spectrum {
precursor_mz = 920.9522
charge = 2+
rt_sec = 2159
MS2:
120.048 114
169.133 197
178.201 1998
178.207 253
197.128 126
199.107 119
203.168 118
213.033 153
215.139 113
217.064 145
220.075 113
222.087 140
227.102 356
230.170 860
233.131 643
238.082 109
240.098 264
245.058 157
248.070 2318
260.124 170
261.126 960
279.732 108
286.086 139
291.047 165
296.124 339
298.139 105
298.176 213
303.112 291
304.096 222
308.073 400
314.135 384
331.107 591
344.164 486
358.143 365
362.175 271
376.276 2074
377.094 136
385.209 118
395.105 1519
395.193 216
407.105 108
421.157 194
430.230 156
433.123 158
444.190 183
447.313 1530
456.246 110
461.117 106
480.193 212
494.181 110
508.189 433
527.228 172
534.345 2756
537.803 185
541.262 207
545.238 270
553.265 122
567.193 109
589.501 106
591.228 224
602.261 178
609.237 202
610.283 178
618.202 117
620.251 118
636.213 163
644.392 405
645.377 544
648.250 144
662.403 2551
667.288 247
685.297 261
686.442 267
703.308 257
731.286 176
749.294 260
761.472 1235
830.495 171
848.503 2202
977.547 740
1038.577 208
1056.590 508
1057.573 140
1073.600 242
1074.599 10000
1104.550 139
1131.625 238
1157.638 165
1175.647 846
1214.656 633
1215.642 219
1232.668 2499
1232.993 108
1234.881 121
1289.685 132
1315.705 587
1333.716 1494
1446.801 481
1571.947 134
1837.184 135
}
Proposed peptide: SC[Carbamidomethyl]M[Oxidation]LTGTPESVQSAK[TMT6plex]
P(correct): 0.99
Other contenders: n/a
Mass error: -0.6 ppm
Share of listed intensity explained: 82%
Cleavages seen: 13 of 14
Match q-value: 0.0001
Protein match: Far upstream element-binding protein 1 (Fubp1, Q91WJ8)
Organism: Mus musculus
Peak labels: 1074.599: y(8) | 534.345: y(3) | 662.403: y(4) | 1232.668: y(10) | 248.070: b(2) | 848.503: y(6) | 376.276: y(1) | 447.313: y(2) | 395.105: b(3) | 1333.716: y(11) | 761.472: y(5) | 261.126: M[Oxidation]L internal | 230.170: tag ion | 1175.647: y(9) | 977.547: y(7) | 233.131: M[Oxidation]L-CO internal | 1214.656: y(10)-H2O | 331.107: b(3)-CH4SO | 1315.705: y(11)-H2O | 645.377: y(4)-NH3 | 1056.590: y(8)-H2O | 344.164: M[Oxidation]LT-H2O internal | 1446.801: y(12) | 508.189: b(4) | 644.392: y(4)-H2O | 308.073: C[Carbamidomethyl]M[Oxidation] internal | 314.135: PES internal | 227.102: PE internal | 296.124: PES-H2O internal | 362.175: M[Oxidation]LT internal | 545.238: b(5)-CH4SO | 749.294: b(7)-H2O | 703.308: b(7)-CH4SO | 591.228: b(5)-H2O | 1215.642: y(10)-NH3 | 480.193: a(4) | 541.262: PESVQ internal | 609.237: b(5) | 421.157: C[Carbamidomethyl]M[Oxidation]L internal | 537.803: y(8)(2+) | 444.190: b(4)-CH4SO | 602.261: b(6)-CH4SO | 830.495: y(6)-H2O | 260.124: TGT internal | 1157.638: y(9)-H2O | 648.250: b(6)-H2O | 1057.573: y(8)-NH3 | 377.094: b(3)-H2O | 197.128: LT-H2O internal | 199.107: TP internal | 220.075: a(2) | 215.139: LT internal

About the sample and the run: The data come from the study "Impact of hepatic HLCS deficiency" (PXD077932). Taxonomy: Mus musculus. Conditions of this sample: run type: fraction series; material: liver; genotype: Hlcs floxed; time: 24 h fasted; tmt mix: eGFP-injected control and iCre-injected Hlcs liver knockout; fraction: 9. The protease used was trypsin. How were the spectra acquired? On Orbitrap Fusion Lumos, using HCD.